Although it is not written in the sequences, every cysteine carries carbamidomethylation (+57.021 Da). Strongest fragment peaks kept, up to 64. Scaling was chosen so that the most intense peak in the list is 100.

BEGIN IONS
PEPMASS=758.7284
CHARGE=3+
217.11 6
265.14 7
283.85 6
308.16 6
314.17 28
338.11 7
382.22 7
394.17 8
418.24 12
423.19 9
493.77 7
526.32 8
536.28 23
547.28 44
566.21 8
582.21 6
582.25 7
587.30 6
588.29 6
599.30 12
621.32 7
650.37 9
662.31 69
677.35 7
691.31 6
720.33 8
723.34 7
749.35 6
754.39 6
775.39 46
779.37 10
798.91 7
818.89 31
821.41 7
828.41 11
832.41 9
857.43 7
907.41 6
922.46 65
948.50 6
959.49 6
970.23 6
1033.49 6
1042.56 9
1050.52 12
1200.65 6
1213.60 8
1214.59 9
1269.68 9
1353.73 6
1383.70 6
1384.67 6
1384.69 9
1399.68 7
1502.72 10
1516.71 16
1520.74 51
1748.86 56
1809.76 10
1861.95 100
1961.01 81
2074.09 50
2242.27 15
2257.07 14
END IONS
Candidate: AELVLLDHGLYQFLDEKDR
ID confidence: very high, 99%
Mods: none; Chemical formula: C103H160N26O32; Theoretical neutral mass: 2273.1692 Da; Error: -2.6 ppm; Cleavages seen: 14 of 18; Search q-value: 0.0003; From protein: Uncharacterized aarF domain-containing protein kinase 5 (Adck5, Q80V03); Neutral mass: 2273.163 Da; Order not fixed by the main ion series: A1-E2, L6-D7, K17-R19
Annotated peaks: y15 = 1861.95 | y16 = 1961.01 | y5 = 662.31 | y7 = 922.46 | y14 = 1748.86 | y12 = 1520.74 | y17 = 2074.09 | y6 = 775.39 | y4 = 547.28 | b3 = 314.17 | y8 = 1050.52 | y3 = 418.24 | y12-H2O = 1502.72 | y9 = 1213.60 | b5 = 526.32 | y4-H2O++ = 265.14 | y8-NH3 = 1033.49 | y11 = 1383.70 | b9 = 948.50

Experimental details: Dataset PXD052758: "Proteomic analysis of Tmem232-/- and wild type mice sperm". In terms of species, the sample is from Mus musculus. Sample details: material: sperm from caudal epididymis; time: 8 weeks old; multiplexed genotypes: Tmem232 knockout and wild type. Protein digestion was performed with trypsin. Data acquired on timsTOF Pro. Peaks come from MaxQuant's processed lists, in which most multiply charged fragments are given as 1+.